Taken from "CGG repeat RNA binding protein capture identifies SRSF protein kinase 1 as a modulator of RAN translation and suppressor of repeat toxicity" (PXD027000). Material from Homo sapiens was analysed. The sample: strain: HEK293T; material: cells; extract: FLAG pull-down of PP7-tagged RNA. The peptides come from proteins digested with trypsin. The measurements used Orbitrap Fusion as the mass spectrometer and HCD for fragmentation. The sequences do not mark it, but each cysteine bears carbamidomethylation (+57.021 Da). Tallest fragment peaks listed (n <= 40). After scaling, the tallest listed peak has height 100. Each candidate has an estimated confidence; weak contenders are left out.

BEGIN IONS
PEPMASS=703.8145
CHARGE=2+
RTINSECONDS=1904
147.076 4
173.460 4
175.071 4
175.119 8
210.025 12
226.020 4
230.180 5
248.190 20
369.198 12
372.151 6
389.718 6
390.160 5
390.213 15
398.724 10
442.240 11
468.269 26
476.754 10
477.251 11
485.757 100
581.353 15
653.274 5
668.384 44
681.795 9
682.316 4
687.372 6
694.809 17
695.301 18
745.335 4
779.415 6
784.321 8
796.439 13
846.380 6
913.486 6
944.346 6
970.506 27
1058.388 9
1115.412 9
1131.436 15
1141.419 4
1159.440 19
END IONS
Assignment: R[Label:13C(6)]SECNMCNTPK[Label:2H(4)] [99%]
Formula: C46[13C]6H85[2H]4N19O20S3
Share of listed intensity explained: 24%
Protein match: Zinc finger Ran-binding domain-containing protein 2 (ZRANB2, O95218)
Residues: 82-92
Residues whose order the peaks leave open: R1-N5, P10-K11
Explained peaks: 248.190: y2, 653.274: b5, 784.321: b6, 944.346: b7, 1058.388: b8, 1159.440: b9, 230.180: y2-H2O, 1141.419: b9-H2O, 1131.436: a9, 694.809: parent-H2O++, 695.301: parent-NH3++